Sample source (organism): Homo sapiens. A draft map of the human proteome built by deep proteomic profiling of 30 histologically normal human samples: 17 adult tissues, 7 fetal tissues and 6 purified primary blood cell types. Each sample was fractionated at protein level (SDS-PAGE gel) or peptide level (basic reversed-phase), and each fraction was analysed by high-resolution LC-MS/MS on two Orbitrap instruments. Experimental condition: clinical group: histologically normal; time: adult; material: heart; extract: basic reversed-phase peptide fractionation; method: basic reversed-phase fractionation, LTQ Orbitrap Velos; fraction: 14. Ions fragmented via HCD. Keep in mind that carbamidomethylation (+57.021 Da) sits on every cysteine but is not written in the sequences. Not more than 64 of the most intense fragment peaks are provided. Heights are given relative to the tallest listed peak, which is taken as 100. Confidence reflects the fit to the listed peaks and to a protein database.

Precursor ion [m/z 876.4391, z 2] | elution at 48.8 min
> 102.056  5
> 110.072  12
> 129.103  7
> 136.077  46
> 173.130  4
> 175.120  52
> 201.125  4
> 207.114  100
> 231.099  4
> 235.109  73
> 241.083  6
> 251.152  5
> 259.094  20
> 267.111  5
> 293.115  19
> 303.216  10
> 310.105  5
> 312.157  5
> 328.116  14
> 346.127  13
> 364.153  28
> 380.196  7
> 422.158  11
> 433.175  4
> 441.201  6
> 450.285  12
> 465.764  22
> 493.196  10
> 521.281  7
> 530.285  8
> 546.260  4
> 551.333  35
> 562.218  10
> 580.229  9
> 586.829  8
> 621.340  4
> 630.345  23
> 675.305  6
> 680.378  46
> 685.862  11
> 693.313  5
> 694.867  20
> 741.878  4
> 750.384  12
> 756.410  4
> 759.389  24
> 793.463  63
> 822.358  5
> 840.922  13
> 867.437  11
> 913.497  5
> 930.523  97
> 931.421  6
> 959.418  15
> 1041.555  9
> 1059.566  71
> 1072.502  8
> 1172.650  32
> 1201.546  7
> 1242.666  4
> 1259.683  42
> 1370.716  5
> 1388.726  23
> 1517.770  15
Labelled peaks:
mz,ion
207.114,a2+
930.523,y7+
235.109,b2+
1059.566,y8+
793.463,y6+
175.120,y1+
136.077,Imm-Y
680.378,y5+
1259.683,y10+
551.333,y4+
1172.650,y9+
364.153,b3+
759.389,y12++
1388.726,y11+
630.345,y10++
465.764,y7++
694.867,y11++
259.094,internal-EE
293.115,internal-YE
1517.770,y12+
959.418,b8+
328.116,internal-EES-H2O
840.922,y13++
346.127,internal-EES
750.384,y12-H2O++
450.285,y3+
110.072,Imm-H
685.862,y11-H2O++
867.437,precursor-H2O++
422.158,internal-YEE
303.216,y2+
562.218,b5-H2O+
493.196,b4+
580.229,b5+
1041.555,y8-H2O+
586.829,y9++
530.285,y8++
1072.502,b9+
380.196,internal-LEH
1201.546,b10+
521.281,y8-H2O++
241.083,internal-EE-H2O
931.421,a8+
675.305,b6-H2O+
822.358,b7+
102.056,Imm-E
913.497,y7-NH3+
267.111,internal-EH
1370.716,y11-H2O+
693.313,b6+
251.152,internal-HL
231.099,internal-ET
1242.666,y10-NH3+
173.130,internal-SL-CO
621.340,y10-H2O++
201.125,internal-SL
ID: AYEESLEHLETFKR
Estimated confidence: confident, 99%
Could also be: none in contention
Formula: C78H118N20O26
Monoisotopic mass: 1750.8526 Da
Precursor error: +6.3 ppm
Matched intensity: 97%
Measured neutral mass: 1750.864 Da
Order taken from the database: none